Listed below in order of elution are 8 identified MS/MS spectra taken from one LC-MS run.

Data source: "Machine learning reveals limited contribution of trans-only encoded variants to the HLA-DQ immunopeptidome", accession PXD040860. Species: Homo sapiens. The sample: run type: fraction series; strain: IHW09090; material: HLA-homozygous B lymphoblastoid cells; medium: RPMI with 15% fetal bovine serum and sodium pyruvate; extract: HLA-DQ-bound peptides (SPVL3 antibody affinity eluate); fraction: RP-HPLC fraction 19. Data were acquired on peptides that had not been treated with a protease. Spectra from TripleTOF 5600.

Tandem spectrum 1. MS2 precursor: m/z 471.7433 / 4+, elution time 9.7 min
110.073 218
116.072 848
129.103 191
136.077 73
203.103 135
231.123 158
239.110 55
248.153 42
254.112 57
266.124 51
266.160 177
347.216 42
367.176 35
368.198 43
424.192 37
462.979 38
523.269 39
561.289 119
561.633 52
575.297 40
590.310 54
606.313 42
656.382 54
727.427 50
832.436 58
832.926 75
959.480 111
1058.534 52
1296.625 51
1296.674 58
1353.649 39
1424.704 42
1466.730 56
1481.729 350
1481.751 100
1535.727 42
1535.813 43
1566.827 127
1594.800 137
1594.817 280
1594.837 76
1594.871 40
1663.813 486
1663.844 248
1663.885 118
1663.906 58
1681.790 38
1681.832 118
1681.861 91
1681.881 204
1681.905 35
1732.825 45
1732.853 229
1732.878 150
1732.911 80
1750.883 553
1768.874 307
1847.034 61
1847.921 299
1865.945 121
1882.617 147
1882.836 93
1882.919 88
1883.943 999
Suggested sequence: KHKVYACEVTHQGLSSP (confidence 0.99)
Modifications: none; Chemical formula: C82H130N24O25S; Mass error: +4.3 ppm; Bonds covered: 11 of 16
Marked peaks: precursor 1883.94; y1 116.07; b16-H2O 1750.88; b13 1481.73; b16 1768.87; b14 1594.82; b15-H2O 1663.84; immonium H 110.07; b2 266.16; y2 203.10; a14 1566.83; b15(3+) 561.29; b8 959.48; b15 1681.86; b15-NH3(2+) 832.93; immonium Y 136.08; b11 1296.67; b15-H2O(2+) 832.44; b5 656.38; b9 1058.53; internal-HQ 266.12; b6 727.43; b12 1424.70; b2-H2O 248.15; internal-THQG 424.19; internal-THQ 367.18

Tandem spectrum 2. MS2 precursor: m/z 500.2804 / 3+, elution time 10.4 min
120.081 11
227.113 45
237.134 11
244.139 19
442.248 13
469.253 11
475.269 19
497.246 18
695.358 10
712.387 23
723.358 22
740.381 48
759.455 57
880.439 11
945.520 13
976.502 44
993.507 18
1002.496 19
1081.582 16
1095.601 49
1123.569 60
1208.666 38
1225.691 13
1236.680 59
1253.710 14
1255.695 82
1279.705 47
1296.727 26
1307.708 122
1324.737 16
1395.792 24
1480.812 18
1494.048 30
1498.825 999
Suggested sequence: SRPGRGEPRFIAVG (confidence 0.90)
Modifications: none; Chemical formula: C65H107N23O18; Mass error: +2.0 ppm; Bonds covered: 6 of 13; From protein: HLA class I histocompatibility antigen, A alpha chain (HLA-A, P04439)
Marked peaks: precursor 1498.83; b12-NH3 1307.71; y12 1255.70; b10-NH3 1123.57; b11-NH3 1236.68; y7 759.46; b7 740.38; b2-NH3 227.11; b9-NH3 976.50; a12 1296.73; b13(2+) 712.39; b7-NH3 723.36; b2 244.14; internal-PGRGE 497.25; b12 1324.74; b11 1253.71; y9 945.52; a11 1225.69; immonium F 120.08

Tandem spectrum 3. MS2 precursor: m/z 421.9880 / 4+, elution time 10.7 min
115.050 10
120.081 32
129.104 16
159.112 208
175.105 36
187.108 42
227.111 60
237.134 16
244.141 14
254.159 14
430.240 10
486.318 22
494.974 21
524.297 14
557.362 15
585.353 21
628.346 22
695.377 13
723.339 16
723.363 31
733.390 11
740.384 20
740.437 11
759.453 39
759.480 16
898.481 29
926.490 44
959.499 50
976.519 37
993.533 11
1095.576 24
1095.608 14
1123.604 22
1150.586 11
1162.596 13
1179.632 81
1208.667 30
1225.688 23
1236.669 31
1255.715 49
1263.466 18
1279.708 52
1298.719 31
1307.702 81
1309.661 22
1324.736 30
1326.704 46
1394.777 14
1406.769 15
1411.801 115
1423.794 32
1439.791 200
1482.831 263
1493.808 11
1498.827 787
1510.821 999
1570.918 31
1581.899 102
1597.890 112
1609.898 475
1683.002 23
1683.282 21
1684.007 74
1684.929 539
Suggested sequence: SVSRPGRGEPRFIAVG (confidence 0.99)
Modifications: none; Chemical formula: C73H121N25O21; Mass error: +3.6 ppm; Bonds covered: 10 of 15; From protein: HLA class I histocompatibility antigen, A alpha chain (HLA-A, P04439)
Marked peaks: b14 1510.82; y14 1498.83; precursor 1684.93; b15 1609.90; a14 1482.83; a2 159.11; b13 1439.79; y13 1411.80; y15 1597.89; a15 1581.90; b11 1179.63; y12 1255.72; b12 1326.70; b9 926.49; b2 187.11; y7 759.45; y2 175.11; immonium F 120.08; a9 898.48; y12(2+) 628.35; b12-NH3 1309.66; internal-PRFIA 585.35; internal-SR 244.14; y13-NH3 1394.78; b11-NH3 1162.60; b14-NH3 1493.81; b4 430.24

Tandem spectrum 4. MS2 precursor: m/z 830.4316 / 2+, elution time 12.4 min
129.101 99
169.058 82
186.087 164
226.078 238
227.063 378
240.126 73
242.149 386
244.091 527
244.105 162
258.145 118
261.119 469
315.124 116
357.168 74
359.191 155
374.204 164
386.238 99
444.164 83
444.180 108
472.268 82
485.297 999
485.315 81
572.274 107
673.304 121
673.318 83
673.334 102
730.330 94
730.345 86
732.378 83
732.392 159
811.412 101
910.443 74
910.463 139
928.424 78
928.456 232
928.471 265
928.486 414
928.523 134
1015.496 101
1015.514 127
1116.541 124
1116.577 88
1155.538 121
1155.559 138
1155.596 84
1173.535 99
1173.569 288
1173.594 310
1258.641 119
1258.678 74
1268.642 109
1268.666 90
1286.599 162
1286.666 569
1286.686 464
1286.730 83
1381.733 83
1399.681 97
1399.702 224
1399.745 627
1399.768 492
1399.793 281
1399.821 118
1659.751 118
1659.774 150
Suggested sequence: SQEEKAGVVSTGLIQN (confidence 0.99)
Modifications: none; Chemical formula: C69H118N20O27; Mass error: +0.7 ppm; Bonds covered: 8 of 15; From protein: HLA class II histocompatibility antigen, DR beta 5 chain (HLA-DRB5, Q30154)
Marked peaks: b14 1399.75; b13 1286.67; y2-NH3 244.09; y2 261.12; b12 1173.57; b9 928.47; y3 374.20; y7 732.39; internal-STGL 359.19; b9-H2O 910.46; b12-H2O 1155.56; b10 1015.51; b11 1116.54; b13-H2O 1268.64; b7 730.33; b6 673.32; b14-H2O 1381.73

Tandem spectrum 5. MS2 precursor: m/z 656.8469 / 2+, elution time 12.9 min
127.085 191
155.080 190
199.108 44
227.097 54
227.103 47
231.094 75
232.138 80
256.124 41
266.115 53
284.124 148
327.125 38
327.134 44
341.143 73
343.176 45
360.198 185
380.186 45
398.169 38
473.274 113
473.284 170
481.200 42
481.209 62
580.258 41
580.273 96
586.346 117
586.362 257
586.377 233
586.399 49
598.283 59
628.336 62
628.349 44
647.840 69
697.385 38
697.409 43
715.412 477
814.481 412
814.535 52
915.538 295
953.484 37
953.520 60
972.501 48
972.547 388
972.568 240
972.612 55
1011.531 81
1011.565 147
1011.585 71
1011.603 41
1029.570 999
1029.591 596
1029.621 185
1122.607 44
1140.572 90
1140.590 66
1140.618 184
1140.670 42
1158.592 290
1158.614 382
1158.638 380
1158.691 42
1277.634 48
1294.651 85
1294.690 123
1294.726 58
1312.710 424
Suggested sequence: GPEGGTVELIQGR (confidence 0.99)
Modifications: none; Chemical formula: C55H93N17O20; Mass error: +0.7 ppm; Bonds covered: 11 of 12; From protein: Endoglin (ENG, P17813)
Marked peaks: y10 1029.57; y6 715.41; y7 814.48; y9 972.55; y11 1158.61; y8 915.54; y5 586.36; a2 127.09; b2 155.08; y3 360.20; y4 473.28; b3 284.12; y10-H2O 1011.57; b7-H2O 580.27; y2 232.14; b4 341.14; precursor-H2O(2+) 647.84; y11-H2O 1140.59; y12(2+) 628.34; b7 598.28; b3-H2O 266.12; internal-PE 227.10; y3-NH3 343.18; internal-PE-CO 199.11; y6-H2O 697.41; b6-H2O 481.20; b5 398.17; b10 953.48

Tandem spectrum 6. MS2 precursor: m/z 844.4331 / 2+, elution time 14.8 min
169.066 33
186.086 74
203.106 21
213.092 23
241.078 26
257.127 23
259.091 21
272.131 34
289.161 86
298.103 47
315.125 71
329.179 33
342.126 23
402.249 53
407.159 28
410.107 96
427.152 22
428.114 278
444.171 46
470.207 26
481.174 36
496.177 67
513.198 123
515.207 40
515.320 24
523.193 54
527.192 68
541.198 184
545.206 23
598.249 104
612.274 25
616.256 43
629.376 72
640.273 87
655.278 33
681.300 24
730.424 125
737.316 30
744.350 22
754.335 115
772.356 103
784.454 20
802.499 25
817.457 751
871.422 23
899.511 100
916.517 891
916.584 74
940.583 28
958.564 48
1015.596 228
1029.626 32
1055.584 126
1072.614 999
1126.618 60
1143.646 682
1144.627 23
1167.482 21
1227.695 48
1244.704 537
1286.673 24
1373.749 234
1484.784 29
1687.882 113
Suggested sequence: GQEETAGVVSTNLIRN (confidence 0.99)
Modifications: none; Chemical formula: C69H118N22O27; Mass error: -1.2 ppm; Bonds covered: 13 of 15; From protein: HLA class II histocompatibility antigen, DP beta 1 chain (HLA-DPB1, P04440)
Marked peaks: y10 1072.61; y8 916.52; y7 817.46; y11 1143.65; y12 1244.70; y13 1373.75; y9 1015.60; y10-NH3 1055.58; y6 730.42; b8-H2O 754.34; b6-H2O 598.25; b8 772.36; y8-NH3 899.51; y2 289.16; b2 186.09; y5 629.38; b3 315.13; y11-NH3 1126.62; y3 402.25; b3-NH3 298.10; b4 444.17; b6 616.26; y2-NH3 272.13; b7-H2O 655.28; y14-H2O 1484.78; y4 515.32; b9 871.42; b4-NH3 427.15; a8 744.35; internal-EE 259.09

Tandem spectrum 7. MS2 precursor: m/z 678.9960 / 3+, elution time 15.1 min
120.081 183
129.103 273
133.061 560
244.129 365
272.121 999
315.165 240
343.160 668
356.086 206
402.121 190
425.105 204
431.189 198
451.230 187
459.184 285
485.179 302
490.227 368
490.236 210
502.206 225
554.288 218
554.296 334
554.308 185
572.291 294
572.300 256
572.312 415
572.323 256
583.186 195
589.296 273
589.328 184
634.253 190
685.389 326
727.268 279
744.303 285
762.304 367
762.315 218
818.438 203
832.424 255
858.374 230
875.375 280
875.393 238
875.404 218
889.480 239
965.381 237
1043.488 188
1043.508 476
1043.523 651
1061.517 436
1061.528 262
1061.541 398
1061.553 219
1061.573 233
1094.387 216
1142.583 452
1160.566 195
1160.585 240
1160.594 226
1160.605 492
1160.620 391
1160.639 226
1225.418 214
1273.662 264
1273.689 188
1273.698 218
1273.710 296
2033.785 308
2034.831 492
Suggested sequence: GDVAFVKDQTVIQNTDGNN (confidence 0.99)
Modifications: none; Chemical formula: C85H135N25O33; Mass error: +0.4 ppm; Bonds covered: 10 of 18; From protein: Serotransferrin (TF, Q29443)
Marked peaks: b3 272.12; b4 343.16; b10-H2O 1043.52; y1 133.06; b11-H2O 1142.58; b5 490.23; y7 762.30; a3 244.13; b11-NH3(2+) 572.29; internal-QNTD 459.18; y7-H2O 744.30; b6 589.30; b10 1061.53; b8 832.42; a4 315.17; y8 875.39; y8-NH3 858.37; b11 1160.59; y4-NH3 402.12; y6 634.25; b12 1273.69; immonium F 120.08

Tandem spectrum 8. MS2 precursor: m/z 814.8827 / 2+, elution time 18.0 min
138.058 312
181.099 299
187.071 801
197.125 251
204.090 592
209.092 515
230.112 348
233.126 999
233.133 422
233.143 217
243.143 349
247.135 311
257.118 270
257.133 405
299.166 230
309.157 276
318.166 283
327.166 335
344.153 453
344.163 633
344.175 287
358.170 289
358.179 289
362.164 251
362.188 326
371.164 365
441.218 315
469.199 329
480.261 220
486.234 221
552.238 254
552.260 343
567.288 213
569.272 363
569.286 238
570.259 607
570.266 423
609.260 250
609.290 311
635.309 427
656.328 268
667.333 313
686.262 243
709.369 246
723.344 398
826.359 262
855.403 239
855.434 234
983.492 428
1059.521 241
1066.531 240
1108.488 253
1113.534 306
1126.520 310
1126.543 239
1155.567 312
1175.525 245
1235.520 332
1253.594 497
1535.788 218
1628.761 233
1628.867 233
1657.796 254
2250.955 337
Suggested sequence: (pyro)-QPPYTGAQTQAGQIEG (confidence 0.90)
Modifications: cyclisation to pyroglutamate on the N-terminus; Chemical formula: C70H105N19O26; Mass error: +1.9 ppm; Bonds covered: 6 of 15; From protein: Protein TFG (TFG, Q92734)
Marked peaks: y2-H2O 187.07; b5 570.26; b2 209.09; internal-TGA 230.11; b4 469.20; b11 1126.52; a2 181.10; internal-QTQ 358.17; internal-PPY 358.18; y3 318.17; b8 826.36; b5-H2O 552.24; b11-H2O 1108.49; b6-H2O 609.26; y11 1059.52; precursor 1628.76